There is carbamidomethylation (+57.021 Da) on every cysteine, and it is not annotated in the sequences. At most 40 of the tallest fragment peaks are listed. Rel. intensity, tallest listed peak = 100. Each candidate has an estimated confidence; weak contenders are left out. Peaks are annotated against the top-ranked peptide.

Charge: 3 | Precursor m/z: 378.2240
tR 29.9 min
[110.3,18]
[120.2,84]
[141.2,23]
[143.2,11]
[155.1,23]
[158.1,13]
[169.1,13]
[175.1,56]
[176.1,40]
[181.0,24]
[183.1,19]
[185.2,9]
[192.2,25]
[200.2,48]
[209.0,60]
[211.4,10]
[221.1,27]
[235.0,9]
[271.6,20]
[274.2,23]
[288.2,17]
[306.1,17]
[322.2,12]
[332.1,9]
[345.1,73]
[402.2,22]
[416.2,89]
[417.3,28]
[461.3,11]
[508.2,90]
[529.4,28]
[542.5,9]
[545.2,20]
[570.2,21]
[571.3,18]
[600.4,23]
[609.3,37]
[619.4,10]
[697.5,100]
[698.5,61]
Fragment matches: 175.1 (y_1+ +R), 274.2 (y_2+ +V), 345.1 (y_3+ +A), 416.2 (y_4+ +A), 529.4 (y_5+ +L), 600.4 (y_6+ +A), 697.5 (y_7+ +P), 158.1 (y_1-NH3+), 200.2 (a_2+), 417.3 (y_4+ 13C)
Candidate peptides: {"NLAHPALAAVR": 0.99}
Molecular formula: C50H85N17O13
Matched intensity: 38%
Bonds covered: 7 of 10
From protein: tRNA threonylcarbamoyladenosine biosynthesis protein TsaE (Mchl_4895, B7KSJ2)
Position in protein: 510-520

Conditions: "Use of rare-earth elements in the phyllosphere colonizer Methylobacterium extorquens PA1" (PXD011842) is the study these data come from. Taxon: Methylorubrum extorquens PA1. Experimental condition: strain: PA1; material: bacterial cells. The protease used was trypsin. For these measurements the instrument was Orbitrap Fusion and fragmentation was done by HCD. Expect fragment mass errors of up to 0.5 m/z.